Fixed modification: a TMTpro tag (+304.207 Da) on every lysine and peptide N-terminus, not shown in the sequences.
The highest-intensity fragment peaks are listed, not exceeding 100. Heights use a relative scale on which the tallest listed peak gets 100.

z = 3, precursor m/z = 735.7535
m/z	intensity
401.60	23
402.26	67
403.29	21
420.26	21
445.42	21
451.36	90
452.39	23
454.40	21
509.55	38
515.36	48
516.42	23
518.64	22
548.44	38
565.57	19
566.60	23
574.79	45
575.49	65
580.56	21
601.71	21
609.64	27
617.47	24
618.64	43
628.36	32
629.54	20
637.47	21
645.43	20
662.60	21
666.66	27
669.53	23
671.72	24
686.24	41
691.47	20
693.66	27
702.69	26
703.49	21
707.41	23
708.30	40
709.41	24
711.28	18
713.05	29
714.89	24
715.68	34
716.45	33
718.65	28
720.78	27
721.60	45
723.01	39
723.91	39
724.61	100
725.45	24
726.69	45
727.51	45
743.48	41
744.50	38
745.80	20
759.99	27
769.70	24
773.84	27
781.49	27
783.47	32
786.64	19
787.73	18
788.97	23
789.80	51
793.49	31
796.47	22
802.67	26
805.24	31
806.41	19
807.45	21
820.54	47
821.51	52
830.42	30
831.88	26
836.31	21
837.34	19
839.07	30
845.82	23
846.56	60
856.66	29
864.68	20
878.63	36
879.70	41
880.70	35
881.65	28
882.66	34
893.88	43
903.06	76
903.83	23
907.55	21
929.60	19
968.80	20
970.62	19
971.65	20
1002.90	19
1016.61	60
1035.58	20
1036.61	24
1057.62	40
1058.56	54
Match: TLDSVSQISNIDLLNLR (0.90)
Modified residues: only the fixed ones
Elemental formula: C89[13C]7H166N24[15N]2O32
Precursor error: +2.3 ppm
Backbone bonds with an ion: 11 of 16
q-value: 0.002
Precursor neutral mass: 2204.239 Da
Order not shown by the fragments: T1-D3, S4-V5, N15-R17
Peak annotations: y3 402.26; b12^2 789.80; y4 515.36; b5 820.54; b8^2 574.79; b9^2 618.64; y6 743.48; y9 1057.62; y5 628.36; y7 856.66; y12^2 693.66; b6 907.55; y3 isotope 403.29; b7 1035.58; y14^2 786.64; y8 970.62

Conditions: Organism(s): Homo sapiens. HEK293T cells were subjected to Torin1 treatment or withdrawal of single amino acids, and newly synthesized proteins were labelled with azidohomoalanine, enriched on streptavidin and quantified by TMTpro 16plex. The sample: strain: HEK293T; material: cultured cells; extract: AHA-labelled newly synthesized proteins, streptavidin enrichment. The peptides come from proteins digested with trypsin. The instrument in this experiment was Orbitrap Fusion Lumos; ions were fragmented by CID. Low-resolution MS/MS; allow 0.5 m/z on fragment masses.